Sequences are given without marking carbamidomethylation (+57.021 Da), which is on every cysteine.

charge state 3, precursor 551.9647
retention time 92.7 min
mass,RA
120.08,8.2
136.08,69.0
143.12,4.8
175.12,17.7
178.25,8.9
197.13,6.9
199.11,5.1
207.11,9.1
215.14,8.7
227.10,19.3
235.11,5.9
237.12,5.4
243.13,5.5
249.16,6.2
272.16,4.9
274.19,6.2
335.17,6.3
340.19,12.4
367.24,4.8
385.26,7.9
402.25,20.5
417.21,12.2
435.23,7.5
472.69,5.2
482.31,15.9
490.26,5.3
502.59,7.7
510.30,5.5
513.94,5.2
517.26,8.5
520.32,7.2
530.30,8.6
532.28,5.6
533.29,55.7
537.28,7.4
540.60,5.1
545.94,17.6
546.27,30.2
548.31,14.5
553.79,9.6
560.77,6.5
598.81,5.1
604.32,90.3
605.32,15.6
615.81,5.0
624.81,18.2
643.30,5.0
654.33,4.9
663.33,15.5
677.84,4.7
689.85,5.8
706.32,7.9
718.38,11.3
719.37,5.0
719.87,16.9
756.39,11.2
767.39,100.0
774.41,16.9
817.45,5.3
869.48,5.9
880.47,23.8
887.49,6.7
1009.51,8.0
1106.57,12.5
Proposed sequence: LGITYPEIYAMQVR
Chance of being right: 90%
Modifications: none
Molecular formula: C76H120N18O21S
Calculated mass: 1652.8596 Da
Measured neutral mass: 1652.872 Da
Fragment assignments: imm Y (136.08), a2+ (143.12), y1+ (175.12), int. IT-H2O (197.13), int. PE-CO (199.11), int. YA-CO (207.11), int. IT (215.14), int. PE (227.10), int. YA (235.11), int. EI (243.13), int. GIT (272.16), y2+ (274.19), int. PEI (340.19), b4-H2O+ (367.24), y3+ (402.25), int. GITY (435.23), a5+ (520.32), b5-H2O+ (530.30), y4+ (533.29), b5+ (548.31), y9++ (553.79), y5+ (604.32), b7-H2O+ (756.39), y6+ (767.39), b7+ (774.41), b8-H2O+ (869.48), y7+ (880.47), b8+ (887.49), y8+ (1009.51), y9+ (1106.57)

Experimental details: This one is from Moorella thermoacetica ATCC 39073. Conditions of this sample: strain: ATCC 39073. Cleaved with trypsin. The instrument was Orbitrap Fusion Lumos, and the fragmentation method was HCD.